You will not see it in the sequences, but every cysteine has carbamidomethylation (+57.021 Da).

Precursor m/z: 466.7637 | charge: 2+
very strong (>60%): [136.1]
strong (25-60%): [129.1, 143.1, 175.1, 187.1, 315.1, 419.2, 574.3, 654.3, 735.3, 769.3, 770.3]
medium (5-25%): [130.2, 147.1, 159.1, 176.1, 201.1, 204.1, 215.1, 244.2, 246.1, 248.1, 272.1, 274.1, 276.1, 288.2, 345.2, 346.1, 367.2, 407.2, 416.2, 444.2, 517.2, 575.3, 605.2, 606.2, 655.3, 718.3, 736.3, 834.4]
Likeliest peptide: LTLWSQGK (0.99)
PTMs: none | Formula: C43H69N11O12 | Matched intensity: 29% | Backbone bonds with an ion: 5 of 7 | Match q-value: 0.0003 | Source protein: Uncharacterized protein (Tery_4047, Q10XG4) | Organism: Trichodesmium erythraeum | Measured neutral mass: 931.513 Da | Order not fixed by the main ion series: L1-T2, S5-Q6
Fragment matches: {"129.1": "y(1)-H2O", "147.1": "y(1)", "159.1": "imm W", "187.1": "a(2)", "204.1": "y(2)", "215.1": "b(2)", "315.1": "y(3)-NH3", "419.2": "y(4)", "605.2": "y(5)", "718.3": "y(6)", "769.3": "b(7)-NH3"}

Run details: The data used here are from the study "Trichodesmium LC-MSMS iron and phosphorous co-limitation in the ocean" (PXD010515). The sample analysed here came from Trichodesmium erythraeum IMS101. Recorded for this sample: strain: IMS101. Proteolysis was carried out with trypsin. Measurements were performed with Orbitrap Fusion as the instrument. Fragment tolerance: 0.5 m/z.